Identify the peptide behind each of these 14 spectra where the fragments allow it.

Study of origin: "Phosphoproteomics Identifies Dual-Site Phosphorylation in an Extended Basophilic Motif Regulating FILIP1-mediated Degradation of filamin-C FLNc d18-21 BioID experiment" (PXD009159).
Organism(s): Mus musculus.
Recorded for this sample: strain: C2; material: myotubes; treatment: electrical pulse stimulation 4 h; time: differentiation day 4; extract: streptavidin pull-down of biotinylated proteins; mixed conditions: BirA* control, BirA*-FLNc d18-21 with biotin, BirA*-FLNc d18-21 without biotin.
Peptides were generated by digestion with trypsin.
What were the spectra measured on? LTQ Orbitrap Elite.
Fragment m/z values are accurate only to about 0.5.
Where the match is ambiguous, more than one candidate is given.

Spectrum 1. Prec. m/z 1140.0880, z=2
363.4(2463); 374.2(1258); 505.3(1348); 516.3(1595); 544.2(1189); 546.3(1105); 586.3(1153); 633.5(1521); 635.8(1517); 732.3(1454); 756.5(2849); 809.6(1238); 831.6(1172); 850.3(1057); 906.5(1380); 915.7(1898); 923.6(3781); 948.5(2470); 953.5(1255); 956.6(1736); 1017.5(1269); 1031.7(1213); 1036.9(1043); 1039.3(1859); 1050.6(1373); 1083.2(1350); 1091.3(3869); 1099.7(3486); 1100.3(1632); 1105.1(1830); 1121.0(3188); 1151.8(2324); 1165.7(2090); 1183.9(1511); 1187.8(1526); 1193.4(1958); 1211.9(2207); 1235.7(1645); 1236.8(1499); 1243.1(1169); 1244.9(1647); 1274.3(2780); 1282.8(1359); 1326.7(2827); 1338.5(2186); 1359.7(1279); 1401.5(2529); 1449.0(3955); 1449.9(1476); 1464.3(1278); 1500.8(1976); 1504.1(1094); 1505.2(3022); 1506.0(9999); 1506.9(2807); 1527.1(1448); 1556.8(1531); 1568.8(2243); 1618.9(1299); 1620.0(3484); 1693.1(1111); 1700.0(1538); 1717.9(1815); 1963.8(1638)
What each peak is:
923.6: y8
1151.8: y10 +ID
1449.0: y13 +PLS
1506.0: y14 +G
1618.9: y15 +L
1717.9: y16 +V
374.2: b3 +ELM
505.3: b4 +M
831.6: b8
809.6: y7-NH3
1700.0: y16-H2O
544.2: b5-H2O
756.5: b7-H2O
633.5: a6
1449.9: y13 isotope
1506.9: y14 isotope
Ranking:
1. ELMMGVLGPLSIDPNMLNAQK(+8.01) (90%)
Theoretical neutral mass: 2278.1615 Da | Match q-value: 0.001 | Order not shown by the fragments: E1-M3, P9-S11, I12-D13, P14-K21

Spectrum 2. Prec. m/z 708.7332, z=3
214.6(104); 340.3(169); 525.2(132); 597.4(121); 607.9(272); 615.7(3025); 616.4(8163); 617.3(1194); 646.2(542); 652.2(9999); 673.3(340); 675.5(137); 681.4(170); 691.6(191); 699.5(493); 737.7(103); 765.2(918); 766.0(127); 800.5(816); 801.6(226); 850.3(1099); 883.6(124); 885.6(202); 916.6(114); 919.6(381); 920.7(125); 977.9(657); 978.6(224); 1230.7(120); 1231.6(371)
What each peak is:
919.6: y8
673.3: y12²⁺
765.2: y14²⁺ +LA
800.5: y15²⁺ +A
850.3: y16²⁺ +V
885.6: y17²⁺ +A
977.9: y19²⁺ +PS
699.5: y13-H2O²⁺
646.2: y19-H2O³⁺
615.7: y11-H2O²⁺ or y11-NH3²⁺
652.2: b14²⁺ or y19³⁺
920.7: y8 isotope
Ranking:
1. GLPSAVALAPQTVPVEK(+8.01)DTSK(+8.01) (90%)
Theoretical neutral mass: 2123.1809 Da | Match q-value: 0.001 | Order not shown by the fragments: G1-L2, P3-S4, L8-A9, P10-V13, P14-K21

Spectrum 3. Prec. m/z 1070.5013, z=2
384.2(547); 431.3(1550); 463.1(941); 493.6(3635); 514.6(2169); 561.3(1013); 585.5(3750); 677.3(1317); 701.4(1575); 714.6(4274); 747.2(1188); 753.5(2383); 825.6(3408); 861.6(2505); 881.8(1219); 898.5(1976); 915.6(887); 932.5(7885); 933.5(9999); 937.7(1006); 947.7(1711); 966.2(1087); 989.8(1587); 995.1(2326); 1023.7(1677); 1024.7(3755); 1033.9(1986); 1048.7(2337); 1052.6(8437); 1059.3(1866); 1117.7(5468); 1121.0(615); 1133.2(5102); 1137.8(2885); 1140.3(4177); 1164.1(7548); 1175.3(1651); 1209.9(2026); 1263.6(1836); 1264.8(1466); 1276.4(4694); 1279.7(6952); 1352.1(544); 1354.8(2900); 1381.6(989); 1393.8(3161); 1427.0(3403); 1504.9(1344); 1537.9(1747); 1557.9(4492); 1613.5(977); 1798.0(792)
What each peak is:
585.5: y6
714.6: y7 +E
861.6: y8 +F
932.5: y9 +A
1263.6: y12 +FLA
1798.0: y16
1024.7: b9
1137.8: b10 +L
1279.7: b12 +AA
1427.0: b13 +F
915.6: y9-NH3
493.6: y10-H2O²⁺
1504.9: y14-NH3
1537.9: b14-H2O
1264.8: y12 isotope
Ranking:
1. AAAEIYEEFLAAFEGSDGNK(+8.01) (90%)
Theoretical neutral mass: 2138.9888 Da | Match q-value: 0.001 | Order not shown by the fragments: A1-E4, I5-E8, G15-K20

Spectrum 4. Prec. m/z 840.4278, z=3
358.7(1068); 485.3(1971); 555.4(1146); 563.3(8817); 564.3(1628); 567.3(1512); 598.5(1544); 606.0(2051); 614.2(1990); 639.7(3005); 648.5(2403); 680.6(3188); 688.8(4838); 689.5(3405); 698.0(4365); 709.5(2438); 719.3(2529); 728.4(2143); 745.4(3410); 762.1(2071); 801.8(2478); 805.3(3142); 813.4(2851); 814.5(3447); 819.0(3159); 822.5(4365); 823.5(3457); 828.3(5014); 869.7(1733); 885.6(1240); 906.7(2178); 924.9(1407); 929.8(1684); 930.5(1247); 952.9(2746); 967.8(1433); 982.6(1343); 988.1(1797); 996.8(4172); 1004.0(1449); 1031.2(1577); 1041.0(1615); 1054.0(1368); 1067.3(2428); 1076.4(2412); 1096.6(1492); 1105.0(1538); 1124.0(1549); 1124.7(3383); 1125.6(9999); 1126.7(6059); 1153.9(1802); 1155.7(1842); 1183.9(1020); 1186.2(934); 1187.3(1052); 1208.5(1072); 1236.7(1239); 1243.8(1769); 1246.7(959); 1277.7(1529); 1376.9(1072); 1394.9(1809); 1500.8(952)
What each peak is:
485.3: y5
614.2: y6 +E
814.5: y8 +SI
1125.6: y11 +PDV
563.3: y11²⁺
924.9: y18²⁺
952.9: y19²⁺ +G
996.8: y20²⁺ +S
1236.7: b12
1394.9: b14 +SA
698.0: b14²⁺
688.8: b14-H2O²⁺
1126.7: y11 isotope
Ranking:
1. ADLDISGTK(+8.01)VEVSAPDVSIEGSEGK(+8.01) (90%)
Theoretical neutral mass: 2518.2621 Da | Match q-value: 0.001 | Order not shown by the fragments: A1-I5, T8-V12, S13-A14, P15-V17, S18-I19, G21-K25

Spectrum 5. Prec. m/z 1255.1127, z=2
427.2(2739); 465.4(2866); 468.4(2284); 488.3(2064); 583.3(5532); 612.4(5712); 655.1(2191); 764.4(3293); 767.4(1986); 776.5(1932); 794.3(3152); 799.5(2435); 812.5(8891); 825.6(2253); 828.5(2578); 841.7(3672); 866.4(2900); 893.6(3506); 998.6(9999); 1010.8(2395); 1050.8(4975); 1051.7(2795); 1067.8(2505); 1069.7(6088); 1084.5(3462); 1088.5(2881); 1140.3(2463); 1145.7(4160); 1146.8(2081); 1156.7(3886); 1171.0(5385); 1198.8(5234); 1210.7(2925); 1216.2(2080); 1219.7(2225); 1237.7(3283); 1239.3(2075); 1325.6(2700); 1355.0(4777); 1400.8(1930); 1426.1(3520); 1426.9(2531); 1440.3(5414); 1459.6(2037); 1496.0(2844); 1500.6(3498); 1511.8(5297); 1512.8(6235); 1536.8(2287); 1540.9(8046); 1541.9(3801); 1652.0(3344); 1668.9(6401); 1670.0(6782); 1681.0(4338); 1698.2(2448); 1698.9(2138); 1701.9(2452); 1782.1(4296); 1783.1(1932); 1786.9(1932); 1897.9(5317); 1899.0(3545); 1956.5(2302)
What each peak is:
468.4: y4
612.4: y6 +GS
812.5: y8 +SL
998.6: y9 +W
1069.7: y10 +A
1198.8: y11 +E
1355.0: y13 +VG
1426.1: y14 +A
1540.9: y15 +D
1668.9: y16 +Q
1782.1: y17 +L
1219.7: y23²⁺
841.7: b8
1084.5: b10 +QD
1511.8: b15
1897.9: b18 +WSL
1210.7: y23-H2O²⁺
1067.8: b10-NH3
1512.8: b15 isotope
1541.9: y15 isotope
1670.0: y16 isotope
1783.1: y17 isotope
1899.0: b18 isotope
Ranking:
1. AVEEGELLQDAVGEAWSLGSSEPK(+8.01) (98%)
Theoretical neutral mass: 2508.2111 Da | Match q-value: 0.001 | Order not shown by the fragments: V2-L7, V12-G13, S17-L18, G19-S20, S21-K24

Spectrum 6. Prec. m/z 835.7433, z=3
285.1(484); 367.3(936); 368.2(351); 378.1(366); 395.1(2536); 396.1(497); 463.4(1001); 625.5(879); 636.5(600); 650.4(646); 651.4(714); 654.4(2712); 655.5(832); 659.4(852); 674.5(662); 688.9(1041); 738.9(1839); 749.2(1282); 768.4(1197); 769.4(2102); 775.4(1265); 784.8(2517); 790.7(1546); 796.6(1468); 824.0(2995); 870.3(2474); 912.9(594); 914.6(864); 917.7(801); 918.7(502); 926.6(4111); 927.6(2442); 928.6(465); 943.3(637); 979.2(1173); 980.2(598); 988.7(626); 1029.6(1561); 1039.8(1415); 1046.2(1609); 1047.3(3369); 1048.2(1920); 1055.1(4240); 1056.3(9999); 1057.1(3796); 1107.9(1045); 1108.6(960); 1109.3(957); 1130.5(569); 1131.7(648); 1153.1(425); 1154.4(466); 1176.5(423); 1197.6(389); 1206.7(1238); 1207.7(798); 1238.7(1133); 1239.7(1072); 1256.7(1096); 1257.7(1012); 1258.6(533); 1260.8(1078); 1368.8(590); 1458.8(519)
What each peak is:
654.4: y5
914.6: y7 +FI
1029.6: y8 +D
1130.5: y9 +T
769.4: y13²⁺
943.3: y16²⁺ +FEA
1056.3: y18²⁺ +PE
1153.1: y20²⁺ +GH
395.1: b4
768.4: b7 +PEF
1238.7: b12
796.6: b15²⁺ +HTD
870.3: b16²⁺ +F
926.6: b17²⁺ +I
1107.9: b20²⁺ +PQH
784.8: b21³⁺ +H
1047.3: y18-H2O²⁺
1458.8: b14-H2O
367.3: a4
738.9: b14²⁺ or b20³⁺
396.1: b4 isotope
655.5: y5 isotope
1239.7: b12 isotope
Ranking:
1. LSGHPEFEAGNVHTDFIPQHHK(+8.01) (99%)
Theoretical neutral mass: 2504.2077 Da | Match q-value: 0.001 | Order not shown by the fragments: L1-S2, G3-H4, P5-E6, E8-A9, G10-V12, P18-H20

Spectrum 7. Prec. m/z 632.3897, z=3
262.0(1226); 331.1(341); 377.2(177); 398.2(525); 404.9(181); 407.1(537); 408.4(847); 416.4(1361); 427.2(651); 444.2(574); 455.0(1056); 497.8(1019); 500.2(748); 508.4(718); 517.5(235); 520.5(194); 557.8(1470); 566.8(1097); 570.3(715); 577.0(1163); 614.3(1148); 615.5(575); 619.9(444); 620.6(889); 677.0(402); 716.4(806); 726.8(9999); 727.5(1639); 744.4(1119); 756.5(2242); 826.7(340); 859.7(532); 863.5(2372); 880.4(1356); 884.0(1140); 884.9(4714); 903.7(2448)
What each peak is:
577.0: y11²⁺
620.6: y12²⁺ +S
677.0: y13²⁺ +L
726.8: y14²⁺ +V
826.7: y16²⁺ +SI
884.0: y17²⁺ +D
331.1: b4
444.2: b5 +I
863.5: y8-H2O
903.7: y18-H2O²⁺
Ranking:
1. AGDSIVLSAISILGK(+8.01)PLPK(+8.01) (90%)
Theoretical neutral mass: 1894.1474 Da | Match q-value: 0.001 | Order not shown by the fragments: A1-G2, A9-K19

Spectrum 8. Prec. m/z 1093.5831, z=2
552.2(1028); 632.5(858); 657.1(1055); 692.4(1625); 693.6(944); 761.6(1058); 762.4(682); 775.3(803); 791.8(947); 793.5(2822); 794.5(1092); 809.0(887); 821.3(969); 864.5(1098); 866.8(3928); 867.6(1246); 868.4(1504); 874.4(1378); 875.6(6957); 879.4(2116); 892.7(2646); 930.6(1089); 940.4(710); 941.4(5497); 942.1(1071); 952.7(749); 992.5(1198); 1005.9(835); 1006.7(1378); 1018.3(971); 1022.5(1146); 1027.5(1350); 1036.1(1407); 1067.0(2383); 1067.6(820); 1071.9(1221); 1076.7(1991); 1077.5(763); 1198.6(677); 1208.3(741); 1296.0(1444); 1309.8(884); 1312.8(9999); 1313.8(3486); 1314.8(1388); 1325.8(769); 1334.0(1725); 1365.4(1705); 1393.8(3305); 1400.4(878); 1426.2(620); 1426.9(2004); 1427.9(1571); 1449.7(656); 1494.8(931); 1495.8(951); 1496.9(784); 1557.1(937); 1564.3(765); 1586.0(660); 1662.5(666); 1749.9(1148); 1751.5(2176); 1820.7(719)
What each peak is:
692.4: y6
793.5: y7 +T
1312.8: y12
657.1: y12²⁺
1426.9: y13 +N
941.4: y17²⁺
1022.5: y18²⁺ +Y
874.4: b8
1393.8: b13
1494.8: b14 +T
875.6: y8-NH3
1198.6: y11-NH3
892.7: y16²⁺ or y8
693.6: y6 isotope
794.5: y7 isotope
1313.8: y12 isotope
1427.9: y13 isotope
1495.8: b14 isotope
Ranking:
1. AAYPDLENPPLIVTPSQQPK(+8.01) (90%)
Theoretical neutral mass: 2185.1510 Da | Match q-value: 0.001 | Order not shown by the fragments: P4-E7, P9-V13, P15-K20

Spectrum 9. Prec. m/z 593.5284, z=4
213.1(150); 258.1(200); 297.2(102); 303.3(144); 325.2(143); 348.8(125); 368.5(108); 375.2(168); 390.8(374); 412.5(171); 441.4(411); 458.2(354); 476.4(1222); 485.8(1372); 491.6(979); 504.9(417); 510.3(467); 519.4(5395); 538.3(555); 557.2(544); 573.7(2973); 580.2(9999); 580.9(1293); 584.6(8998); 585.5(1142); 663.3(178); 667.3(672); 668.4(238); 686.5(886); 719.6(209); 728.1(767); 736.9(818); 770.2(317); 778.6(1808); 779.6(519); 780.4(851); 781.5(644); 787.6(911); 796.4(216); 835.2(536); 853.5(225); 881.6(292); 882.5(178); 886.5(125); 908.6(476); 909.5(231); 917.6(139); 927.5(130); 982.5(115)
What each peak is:
538.3: y4
667.3: y5 +E
780.4: y6 +L
390.8: y6²⁺
881.6: y7 +T
441.4: y7²⁺
796.4: b14²⁺
686.5: b12-H2O²⁺
736.9: b13-H2O²⁺
787.6: b14-H2O²⁺
908.6: b16-H2O²⁺
491.6: y8²⁺ or b13-H2O³⁺
668.4: y5 isotope
882.5: y7 isotope
Ranking:
1. EPTHVEESHSQQTTLEYGYK(+8.01) (90%)
Theoretical neutral mass: 2370.0855 Da | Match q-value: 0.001 | Order not shown by the fragments: E1-T13, Y17-K20

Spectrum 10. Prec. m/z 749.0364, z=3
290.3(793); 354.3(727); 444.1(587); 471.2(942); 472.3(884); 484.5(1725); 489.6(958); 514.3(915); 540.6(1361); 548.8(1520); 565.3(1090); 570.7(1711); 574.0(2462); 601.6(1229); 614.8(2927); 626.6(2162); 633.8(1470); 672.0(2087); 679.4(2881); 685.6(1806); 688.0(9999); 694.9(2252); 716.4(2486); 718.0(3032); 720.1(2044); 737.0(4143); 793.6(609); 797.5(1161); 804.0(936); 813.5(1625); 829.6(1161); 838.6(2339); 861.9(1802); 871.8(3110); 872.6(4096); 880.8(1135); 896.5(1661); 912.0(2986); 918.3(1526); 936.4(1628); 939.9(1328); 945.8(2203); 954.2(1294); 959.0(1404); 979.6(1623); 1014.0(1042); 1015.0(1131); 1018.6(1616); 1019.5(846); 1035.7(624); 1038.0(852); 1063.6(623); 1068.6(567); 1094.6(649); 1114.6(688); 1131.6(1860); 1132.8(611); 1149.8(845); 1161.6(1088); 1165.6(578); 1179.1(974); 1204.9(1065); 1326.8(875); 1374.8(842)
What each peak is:
1018.6: y9
1374.8: y12 +PQM
688.0: y12²⁺
514.3: b4
548.8: b9²⁺
672.0: b11²⁺ +MD
838.6: b14²⁺ +DAF
945.8: b16²⁺ +SQ
829.6: b14-H2O²⁺
1068.6: a9
1019.5: y9 isotope
Ranking:
1. IYR(+10.01)AEDIPQMDDAFSQTVK(+8.01) (50%)

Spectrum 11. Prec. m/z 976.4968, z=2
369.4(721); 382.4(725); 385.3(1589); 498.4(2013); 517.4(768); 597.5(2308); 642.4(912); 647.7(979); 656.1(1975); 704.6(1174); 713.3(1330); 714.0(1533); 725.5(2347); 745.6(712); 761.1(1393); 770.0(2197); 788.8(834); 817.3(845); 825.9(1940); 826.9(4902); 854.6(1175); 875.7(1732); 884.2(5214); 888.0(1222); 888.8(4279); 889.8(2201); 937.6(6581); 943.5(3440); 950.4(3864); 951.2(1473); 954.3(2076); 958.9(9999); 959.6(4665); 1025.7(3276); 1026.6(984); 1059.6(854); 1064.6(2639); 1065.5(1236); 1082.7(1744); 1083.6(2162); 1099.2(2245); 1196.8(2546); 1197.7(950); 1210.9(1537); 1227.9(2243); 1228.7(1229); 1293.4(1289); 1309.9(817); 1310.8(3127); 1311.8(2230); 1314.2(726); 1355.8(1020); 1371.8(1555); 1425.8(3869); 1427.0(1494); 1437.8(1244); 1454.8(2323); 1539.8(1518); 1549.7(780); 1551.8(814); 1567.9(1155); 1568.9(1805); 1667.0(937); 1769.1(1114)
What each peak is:
385.3: y3 +VTR(+10.01)
498.4: y4 +I
597.5: y5 +V
725.5: y6 +Q
888.8: y7 +Y
1025.7: y8 +H
1082.7: y9 +G
1196.8: y10 +N
1310.8: y11 +N
656.1: y11²⁺
1425.8: y12 +D
770.0: y13²⁺ +I
826.9: y14²⁺ +L
884.2: y15²⁺ +D
642.4: b6
1064.6: b10
1355.8: b12 +YQ
1454.8: b13 +V
1567.9: b14 +I
1667.0: b15 +V
704.6: y12-H2O²⁺
761.1: y13-H2O²⁺
1437.8: b13-NH3
1549.7: b14-H2O
889.8: y7 isotope
1026.6: y8 isotope
1065.5: b10 isotope
1197.7: y10 isotope
1311.8: y11 isotope
1427.0: y12 isotope
Ranking:
1. GQDLIDNNGHYQVIVTR(+10.01) (99%)
Theoretical neutral mass: 1950.9787 Da | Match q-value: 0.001 | Order not shown by the fragments: G1-Q2, T16-R17

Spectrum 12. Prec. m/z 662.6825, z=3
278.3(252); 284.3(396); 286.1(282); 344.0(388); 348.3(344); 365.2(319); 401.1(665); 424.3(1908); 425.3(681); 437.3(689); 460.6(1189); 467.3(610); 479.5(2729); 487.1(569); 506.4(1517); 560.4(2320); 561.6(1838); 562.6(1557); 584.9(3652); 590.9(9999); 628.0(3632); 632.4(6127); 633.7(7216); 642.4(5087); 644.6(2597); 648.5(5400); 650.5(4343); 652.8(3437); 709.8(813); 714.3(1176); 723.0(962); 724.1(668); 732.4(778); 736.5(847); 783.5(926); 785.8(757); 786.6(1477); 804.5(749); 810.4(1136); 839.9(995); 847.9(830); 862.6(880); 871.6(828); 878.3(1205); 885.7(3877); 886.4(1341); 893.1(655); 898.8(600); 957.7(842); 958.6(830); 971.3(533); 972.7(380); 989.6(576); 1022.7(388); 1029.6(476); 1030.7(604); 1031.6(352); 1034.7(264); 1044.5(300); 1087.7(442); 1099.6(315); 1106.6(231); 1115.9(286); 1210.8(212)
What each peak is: no assignments
Ranking: unassigned

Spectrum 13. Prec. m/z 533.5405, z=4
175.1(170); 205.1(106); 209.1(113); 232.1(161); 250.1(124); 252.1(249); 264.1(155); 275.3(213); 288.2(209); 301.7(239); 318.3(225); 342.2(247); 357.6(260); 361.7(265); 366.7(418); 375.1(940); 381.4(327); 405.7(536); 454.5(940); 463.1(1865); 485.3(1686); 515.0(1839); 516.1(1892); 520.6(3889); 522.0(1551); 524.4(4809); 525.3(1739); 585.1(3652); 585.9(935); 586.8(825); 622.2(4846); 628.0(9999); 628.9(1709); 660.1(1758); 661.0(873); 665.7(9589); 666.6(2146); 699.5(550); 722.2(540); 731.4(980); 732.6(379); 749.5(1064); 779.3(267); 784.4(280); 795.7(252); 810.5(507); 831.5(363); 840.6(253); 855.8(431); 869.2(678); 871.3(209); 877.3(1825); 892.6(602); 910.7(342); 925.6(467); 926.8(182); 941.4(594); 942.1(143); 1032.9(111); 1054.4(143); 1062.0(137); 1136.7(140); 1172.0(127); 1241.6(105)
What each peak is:
454.5: y4
699.5: y7 +GTS
925.6: y9 +PE
463.1: y9²⁺
628.0: y12²⁺ +GK(+8.01)K(+8.01)
877.3: y17²⁺
585.1: y17³⁺
941.4: y18²⁺ +E
665.7: y19³⁺ +I
318.3: b6²⁺
749.5: b7 +N
375.1: b7²⁺
810.5: y8-H2O
622.2: y18-H2O³⁺
731.4: b7-H2O
660.1: b19³⁺ or y19-H2O³⁺
Ranking:
1. K(+8.01)IEGAQNQGK(+8.01)K(+8.01)PEGTSNQGK(+8.01) (99%)
Theoretical neutral mass: 2130.1335 Da | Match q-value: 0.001 | Order not shown by the fragments: G4-Q6, G9-K11, P12-E13, G14-S16, N17-K20

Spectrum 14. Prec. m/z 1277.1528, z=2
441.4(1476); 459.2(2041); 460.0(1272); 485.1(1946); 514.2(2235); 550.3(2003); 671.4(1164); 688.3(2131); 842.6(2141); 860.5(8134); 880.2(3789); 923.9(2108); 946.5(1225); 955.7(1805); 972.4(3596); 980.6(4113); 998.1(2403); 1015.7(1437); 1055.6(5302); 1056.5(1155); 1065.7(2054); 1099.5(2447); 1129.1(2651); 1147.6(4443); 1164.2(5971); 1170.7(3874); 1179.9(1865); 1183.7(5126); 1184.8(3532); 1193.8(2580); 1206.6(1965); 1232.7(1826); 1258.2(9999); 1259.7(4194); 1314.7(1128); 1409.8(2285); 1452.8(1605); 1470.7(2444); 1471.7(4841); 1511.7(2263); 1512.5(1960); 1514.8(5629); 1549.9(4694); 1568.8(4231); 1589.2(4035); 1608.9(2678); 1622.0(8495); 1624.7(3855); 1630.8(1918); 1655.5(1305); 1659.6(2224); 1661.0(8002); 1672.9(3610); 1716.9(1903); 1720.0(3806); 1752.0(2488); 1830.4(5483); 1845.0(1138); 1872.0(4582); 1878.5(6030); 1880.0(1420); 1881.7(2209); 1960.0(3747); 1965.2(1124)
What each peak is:
860.5: y8
688.3: y13²⁺
1511.7: y14 +H
1845.0: y17 +GEF
1015.7: y19²⁺ +AN
1164.2: y22²⁺ +ALL
1179.9: b11
1452.8: b14 +SGE
1880.0: b18
1512.5: y14 isotope
Ranking:
1. LIALLANGEFHSGEQLGETLGMSR(+10.01) (80%)